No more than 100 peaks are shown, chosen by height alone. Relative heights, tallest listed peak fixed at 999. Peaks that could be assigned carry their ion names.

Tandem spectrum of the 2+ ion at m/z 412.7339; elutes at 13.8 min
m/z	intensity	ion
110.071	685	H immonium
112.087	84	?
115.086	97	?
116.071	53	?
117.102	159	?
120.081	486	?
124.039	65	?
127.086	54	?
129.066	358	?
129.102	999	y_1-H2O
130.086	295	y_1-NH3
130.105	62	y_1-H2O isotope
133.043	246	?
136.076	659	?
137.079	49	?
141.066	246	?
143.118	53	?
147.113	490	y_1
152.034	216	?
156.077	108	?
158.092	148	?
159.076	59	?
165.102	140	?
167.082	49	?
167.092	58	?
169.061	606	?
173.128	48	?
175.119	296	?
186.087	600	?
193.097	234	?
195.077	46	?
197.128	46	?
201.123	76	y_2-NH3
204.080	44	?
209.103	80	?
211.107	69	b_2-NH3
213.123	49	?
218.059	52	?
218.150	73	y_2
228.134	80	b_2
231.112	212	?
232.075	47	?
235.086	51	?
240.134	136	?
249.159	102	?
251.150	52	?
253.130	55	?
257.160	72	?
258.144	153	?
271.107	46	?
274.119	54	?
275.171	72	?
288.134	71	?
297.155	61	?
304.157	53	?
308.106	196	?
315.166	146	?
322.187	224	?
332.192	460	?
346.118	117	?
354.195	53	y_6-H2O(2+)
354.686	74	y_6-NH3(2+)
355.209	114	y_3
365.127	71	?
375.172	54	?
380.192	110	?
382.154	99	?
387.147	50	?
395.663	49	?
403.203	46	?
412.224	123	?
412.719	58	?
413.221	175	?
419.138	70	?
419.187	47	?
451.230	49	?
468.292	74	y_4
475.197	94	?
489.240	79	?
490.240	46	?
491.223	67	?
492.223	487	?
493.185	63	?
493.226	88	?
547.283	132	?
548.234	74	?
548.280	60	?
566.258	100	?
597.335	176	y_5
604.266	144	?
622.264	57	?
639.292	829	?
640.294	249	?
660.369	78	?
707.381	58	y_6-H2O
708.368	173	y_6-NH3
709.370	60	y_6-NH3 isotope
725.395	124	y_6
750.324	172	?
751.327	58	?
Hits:
1. VQELHAK, 0.99
Mods: none | Chemical formula: C36H61N11O11 | Mass error: -2.4 ppm | Share of listed intensity explained: 24% | Bonds covered: 6 of 6 | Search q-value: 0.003 | Protein's organism: Bos taurus | Precursor neutral mass: 823.453 Da | Cleavage: one end was not made by the enzyme | Order not shown by the fragments: none

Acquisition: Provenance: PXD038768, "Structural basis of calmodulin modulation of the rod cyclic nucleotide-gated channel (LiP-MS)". Sample organism: Bos taurus. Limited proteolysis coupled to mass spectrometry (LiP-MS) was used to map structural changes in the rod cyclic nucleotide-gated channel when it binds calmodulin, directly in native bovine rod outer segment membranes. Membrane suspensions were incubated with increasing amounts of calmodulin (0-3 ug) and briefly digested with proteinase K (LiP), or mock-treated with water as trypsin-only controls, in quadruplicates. Conditions of this sample: material: rod outer segment membranes. Cleavage enzyme: trypsin. Note that the data were acquired on Orbitrap Exploris 480 with HCD fragmentation.